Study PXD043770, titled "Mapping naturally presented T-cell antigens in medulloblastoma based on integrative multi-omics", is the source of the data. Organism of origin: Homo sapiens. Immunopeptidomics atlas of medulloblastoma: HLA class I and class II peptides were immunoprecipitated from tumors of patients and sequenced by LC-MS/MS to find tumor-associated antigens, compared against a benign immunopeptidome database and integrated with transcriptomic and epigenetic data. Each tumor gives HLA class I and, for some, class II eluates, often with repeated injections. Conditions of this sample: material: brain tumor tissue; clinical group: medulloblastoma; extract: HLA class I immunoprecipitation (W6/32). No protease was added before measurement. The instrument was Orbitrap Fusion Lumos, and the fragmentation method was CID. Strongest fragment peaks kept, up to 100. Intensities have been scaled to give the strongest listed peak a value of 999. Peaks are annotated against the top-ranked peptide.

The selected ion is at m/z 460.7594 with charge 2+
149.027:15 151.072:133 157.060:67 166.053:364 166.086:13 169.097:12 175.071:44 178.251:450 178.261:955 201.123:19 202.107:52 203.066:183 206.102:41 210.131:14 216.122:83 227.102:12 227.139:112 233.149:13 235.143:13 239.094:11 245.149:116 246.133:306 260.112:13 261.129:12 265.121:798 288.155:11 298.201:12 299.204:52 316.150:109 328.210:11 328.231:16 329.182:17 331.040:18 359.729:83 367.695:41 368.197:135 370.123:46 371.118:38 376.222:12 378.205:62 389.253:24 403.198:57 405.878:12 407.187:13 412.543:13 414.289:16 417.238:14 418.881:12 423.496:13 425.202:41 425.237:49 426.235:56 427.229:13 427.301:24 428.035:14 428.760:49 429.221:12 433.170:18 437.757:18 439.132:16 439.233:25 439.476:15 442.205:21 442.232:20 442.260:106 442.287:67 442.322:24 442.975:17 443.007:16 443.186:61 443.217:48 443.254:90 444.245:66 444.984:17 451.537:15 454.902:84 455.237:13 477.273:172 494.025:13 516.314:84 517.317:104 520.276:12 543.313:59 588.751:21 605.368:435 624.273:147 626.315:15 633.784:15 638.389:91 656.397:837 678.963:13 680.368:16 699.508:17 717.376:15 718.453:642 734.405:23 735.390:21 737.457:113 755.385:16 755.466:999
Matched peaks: 166.053 = y1, 265.121 = y2, 378.205 = y3, 477.273 = y4, 605.368 = y5, 718.453 = y6, 359.729 = y6²⁺, 203.066 = b2, 316.150 = b3, 444.245 = b4, 543.313 = b5, 656.397 = b6, 755.466 = b7, 201.123 = y2-CH4SO, 426.235 = b4-H2O, 638.389 = b6-H2O, 737.457 = b7-H2O, 175.071 = a2, 288.155 = a3, 428.760 = prec-CH4SO²⁺
Peptide call: SDLKVIVM(ox) (confidence 0.99)
Monoisotopic mass: 919.5049 Da
Precursor error: -0.7 ppm
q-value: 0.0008
Source protein: ATP-dependent RNA helicase DHX15 (DHX15, O43143)
Precursor neutral mass: 919.504 Da